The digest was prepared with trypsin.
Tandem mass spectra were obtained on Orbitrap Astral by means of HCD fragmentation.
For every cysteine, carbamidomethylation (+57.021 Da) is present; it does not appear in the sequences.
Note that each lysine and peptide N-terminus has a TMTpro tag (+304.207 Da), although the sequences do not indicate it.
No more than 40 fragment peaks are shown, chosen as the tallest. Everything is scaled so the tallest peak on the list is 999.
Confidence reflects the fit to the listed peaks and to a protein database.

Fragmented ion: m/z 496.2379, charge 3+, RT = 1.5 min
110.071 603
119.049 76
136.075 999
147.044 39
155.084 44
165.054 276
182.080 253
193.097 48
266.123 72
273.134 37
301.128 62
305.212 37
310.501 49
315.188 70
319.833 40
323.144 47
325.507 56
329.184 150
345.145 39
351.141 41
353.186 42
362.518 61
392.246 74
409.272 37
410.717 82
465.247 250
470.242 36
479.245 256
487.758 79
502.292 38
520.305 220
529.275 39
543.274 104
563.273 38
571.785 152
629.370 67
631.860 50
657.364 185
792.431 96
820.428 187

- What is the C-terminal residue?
  Y, that is, tyrosine.

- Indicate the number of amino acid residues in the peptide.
  9 residues long.

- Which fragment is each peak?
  {"182.080": "y1", "345.145": "y2", "392.246": "b1", "520.305": "b2", "657.364": "b3", "329.184": "b3(2+)", "820.428": "b4", "410.717": "b4(2+)", "479.245": "b5(2+)", "543.274": "b6(2+)", "571.785": "b7(2+)", "502.292": "b2-18", "470.242": "b5-18(2+)", "563.273": "b7-17(2+)", "629.370": "a3", "792.431": "a4", "266.123": "internal QH", "273.134": "internal HY-28", "301.128": "internal HY", "323.144": "internal HQG", "110.071": "H immonium", "136.075": "Y immonium", "305.212": "intact tag"}

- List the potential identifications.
  #1 SQHYHQGYY [99%]